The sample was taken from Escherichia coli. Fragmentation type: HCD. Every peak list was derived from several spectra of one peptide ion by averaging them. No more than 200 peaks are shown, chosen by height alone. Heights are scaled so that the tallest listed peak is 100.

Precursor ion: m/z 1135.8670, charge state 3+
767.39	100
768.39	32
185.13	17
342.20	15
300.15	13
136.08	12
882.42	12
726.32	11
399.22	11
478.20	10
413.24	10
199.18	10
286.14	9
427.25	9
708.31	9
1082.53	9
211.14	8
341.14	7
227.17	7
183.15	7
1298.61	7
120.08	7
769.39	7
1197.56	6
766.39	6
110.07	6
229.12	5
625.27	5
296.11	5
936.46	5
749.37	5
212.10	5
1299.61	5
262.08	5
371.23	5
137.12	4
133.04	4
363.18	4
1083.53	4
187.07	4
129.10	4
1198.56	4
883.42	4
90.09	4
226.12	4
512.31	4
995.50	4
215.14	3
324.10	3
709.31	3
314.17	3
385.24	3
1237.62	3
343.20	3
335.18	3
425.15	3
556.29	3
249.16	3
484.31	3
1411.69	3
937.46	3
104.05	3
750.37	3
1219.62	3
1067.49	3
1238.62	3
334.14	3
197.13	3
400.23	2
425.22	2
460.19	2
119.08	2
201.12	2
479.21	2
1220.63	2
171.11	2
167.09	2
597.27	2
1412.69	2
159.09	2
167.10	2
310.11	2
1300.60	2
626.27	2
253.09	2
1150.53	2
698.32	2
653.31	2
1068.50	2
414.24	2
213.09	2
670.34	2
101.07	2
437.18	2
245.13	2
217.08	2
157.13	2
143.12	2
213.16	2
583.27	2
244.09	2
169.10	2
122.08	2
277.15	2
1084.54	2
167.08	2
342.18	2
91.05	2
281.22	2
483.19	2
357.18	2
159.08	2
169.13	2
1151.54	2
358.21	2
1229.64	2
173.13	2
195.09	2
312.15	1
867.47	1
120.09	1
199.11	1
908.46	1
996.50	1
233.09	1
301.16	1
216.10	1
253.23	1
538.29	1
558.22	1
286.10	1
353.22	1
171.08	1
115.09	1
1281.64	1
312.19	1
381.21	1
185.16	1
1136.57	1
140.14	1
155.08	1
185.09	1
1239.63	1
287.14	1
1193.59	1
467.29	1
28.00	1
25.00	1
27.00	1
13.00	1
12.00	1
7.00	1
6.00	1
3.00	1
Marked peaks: 104.05 [imm(M)] | 110.07 [imm(H)] | 120.08 [imm(F)] | 133.04 [imm(C(cam))] | 136.08 [imm(Y)] | 159.08 [y1-NH3] | 199.18 [a2] | 227.17 [b2] | 342.20 [b3] | 343.20 [b3+i] | 385.24 [a4] | 400.23 [y3-H2O] | 413.24 [b4] | 414.24 [b4+i] | 484.31 [a5] | 512.31 [b5]
First choice: ILDAVPAGHDF[Deamidated]TPLMTC[Carbamidomethyl]YLTDSLDPNELER[Deamidated], 60%